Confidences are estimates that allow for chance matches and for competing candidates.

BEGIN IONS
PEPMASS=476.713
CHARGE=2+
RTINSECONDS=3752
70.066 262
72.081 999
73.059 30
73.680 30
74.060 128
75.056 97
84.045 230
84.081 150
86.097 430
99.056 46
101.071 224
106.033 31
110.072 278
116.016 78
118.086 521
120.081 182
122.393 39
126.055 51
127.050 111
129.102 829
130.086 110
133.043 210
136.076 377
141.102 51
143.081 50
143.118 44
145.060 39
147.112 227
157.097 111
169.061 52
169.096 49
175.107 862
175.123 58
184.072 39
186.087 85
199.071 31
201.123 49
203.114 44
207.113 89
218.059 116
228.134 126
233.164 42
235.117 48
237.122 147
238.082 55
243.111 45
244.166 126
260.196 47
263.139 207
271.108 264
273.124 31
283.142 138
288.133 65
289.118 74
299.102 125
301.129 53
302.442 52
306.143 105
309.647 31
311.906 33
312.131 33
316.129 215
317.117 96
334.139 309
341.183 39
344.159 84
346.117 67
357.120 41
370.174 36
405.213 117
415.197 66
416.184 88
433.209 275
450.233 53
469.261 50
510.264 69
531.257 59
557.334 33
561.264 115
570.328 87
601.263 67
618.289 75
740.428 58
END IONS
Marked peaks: 118.09 y1 +V; 175.11 y2 +G; 334.14 b2 +[+42.0106]-QY; 433.21 b3 +V; 561.26 b4 +Q; 618.29 b5 +G; 157.10 y2-H2O; 316.13 b2-H2O; 317.12 b2-NH3; 415.20 b3-H2O; 416.18 b3-NH3; 601.26 b5-NH3; 143.08 a1; 306.14 a2; 405.21 a3; 346.12 internal QGC[+57.0215]; 72.08 imm V; 84.05 imm Q-NH3; 101.07 imm Q; 133.04 imm C(cam); 136.08 imm Y
Peptide call: [+42.0106]-QYVQGC[+57.0215]GV
Posterior probability: 65%
Other possibilities: nothing close
Precursor neutral mass: 951.411 Da

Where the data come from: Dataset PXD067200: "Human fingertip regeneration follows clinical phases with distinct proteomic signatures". Species of origin: Homo sapiens. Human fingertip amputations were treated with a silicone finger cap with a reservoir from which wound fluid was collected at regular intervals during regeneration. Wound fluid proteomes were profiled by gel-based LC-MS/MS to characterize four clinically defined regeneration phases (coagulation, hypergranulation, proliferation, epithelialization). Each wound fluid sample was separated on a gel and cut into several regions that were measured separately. Recorded for this sample: material: wound fluid; clinical group: fingertip amputation wound; treatment: silicone finger cap. Enzyme used for proteolysis: trypsin. Acquired on Q Exactive HF.